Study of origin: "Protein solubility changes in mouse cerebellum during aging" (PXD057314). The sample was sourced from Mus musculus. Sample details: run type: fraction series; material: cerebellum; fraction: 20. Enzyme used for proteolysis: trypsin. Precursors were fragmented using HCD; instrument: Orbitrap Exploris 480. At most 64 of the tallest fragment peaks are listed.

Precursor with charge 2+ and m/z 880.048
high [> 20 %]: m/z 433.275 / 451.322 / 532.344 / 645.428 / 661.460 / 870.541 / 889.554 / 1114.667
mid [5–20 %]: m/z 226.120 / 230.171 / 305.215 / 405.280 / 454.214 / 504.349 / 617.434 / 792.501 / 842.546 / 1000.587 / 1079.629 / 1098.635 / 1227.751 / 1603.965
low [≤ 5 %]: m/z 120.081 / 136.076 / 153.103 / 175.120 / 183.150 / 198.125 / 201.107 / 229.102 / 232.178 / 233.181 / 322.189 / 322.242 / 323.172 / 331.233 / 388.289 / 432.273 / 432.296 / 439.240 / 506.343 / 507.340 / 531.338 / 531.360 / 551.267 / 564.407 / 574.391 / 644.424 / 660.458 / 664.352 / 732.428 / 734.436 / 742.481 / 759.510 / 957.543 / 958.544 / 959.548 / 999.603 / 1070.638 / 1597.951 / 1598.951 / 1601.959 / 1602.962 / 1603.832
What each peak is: y3 at 661.460; b3 at 645.428; b2 at 532.344; b1 at 433.275; y5 at 889.554; y1 at 451.322; y7 at 1114.667; b5 at 870.541; int PQ at 226.120; a2 at 504.349; tag ion at 305.215; a3 at 617.434; a1 at 405.280; b7 at 1098.635; y4 at 792.501; y6-NH3 at 1000.587; a5 at 842.546; y8 at 1227.751; int PQPM at 454.214; y2 at 564.407; int PM at 229.102; b4 at 742.481; int PM-CO at 201.107; int PMPI at 439.240; int PQP at 323.172; int PQ-CO at 198.125; a7 at 1070.638; int PQPMPI at 664.352; int PQPMP at 551.267
Rank 1: [TMTpro]-QVLPQPMPIK[TMTpro]
Reliability: 99%
PTMs: a TMTpro tag on the N-terminus and a TMTpro tag on K10 | Chemical formula: C69[13C]14H141N15[15N]4O19S | Theoretical neutral mass: 1758.0723 Da | Intensity explained: 84% | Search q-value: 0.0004 | Order taken from the database: none